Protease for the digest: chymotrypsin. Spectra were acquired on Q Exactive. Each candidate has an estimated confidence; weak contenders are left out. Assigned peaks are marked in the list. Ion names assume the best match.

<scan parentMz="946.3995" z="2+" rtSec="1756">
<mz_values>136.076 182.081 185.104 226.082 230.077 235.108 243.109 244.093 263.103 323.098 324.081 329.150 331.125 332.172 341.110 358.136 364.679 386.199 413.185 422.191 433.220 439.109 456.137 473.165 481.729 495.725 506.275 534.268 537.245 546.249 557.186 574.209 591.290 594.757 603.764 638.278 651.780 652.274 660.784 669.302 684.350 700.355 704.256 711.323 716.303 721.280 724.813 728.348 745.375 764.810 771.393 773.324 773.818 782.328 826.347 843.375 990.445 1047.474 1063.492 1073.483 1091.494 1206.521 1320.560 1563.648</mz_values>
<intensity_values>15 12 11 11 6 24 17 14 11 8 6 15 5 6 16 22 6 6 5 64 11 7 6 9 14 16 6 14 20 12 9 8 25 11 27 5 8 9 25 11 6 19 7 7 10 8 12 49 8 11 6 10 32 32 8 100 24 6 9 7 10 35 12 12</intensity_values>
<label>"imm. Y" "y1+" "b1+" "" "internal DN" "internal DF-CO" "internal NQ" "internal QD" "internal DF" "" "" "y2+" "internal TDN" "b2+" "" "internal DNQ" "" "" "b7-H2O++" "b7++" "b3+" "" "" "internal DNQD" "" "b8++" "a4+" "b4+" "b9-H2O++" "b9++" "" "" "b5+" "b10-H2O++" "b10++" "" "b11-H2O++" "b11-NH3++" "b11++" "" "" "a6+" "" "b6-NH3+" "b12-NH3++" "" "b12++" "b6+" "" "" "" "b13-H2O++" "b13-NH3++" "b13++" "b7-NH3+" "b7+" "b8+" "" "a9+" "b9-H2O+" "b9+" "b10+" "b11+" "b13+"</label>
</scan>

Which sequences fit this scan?
[Formyl]-RFTTGHDFTDNQDFY (0.90)

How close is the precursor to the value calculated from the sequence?
The deviation from the calculated m/z of 946.3977 is +1.9 ppm.

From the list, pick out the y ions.
y1 and y2.

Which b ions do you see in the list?
b1, b2, b3, b4, b5, b6, b7, b8, b9, b10, b11, b12 and b13.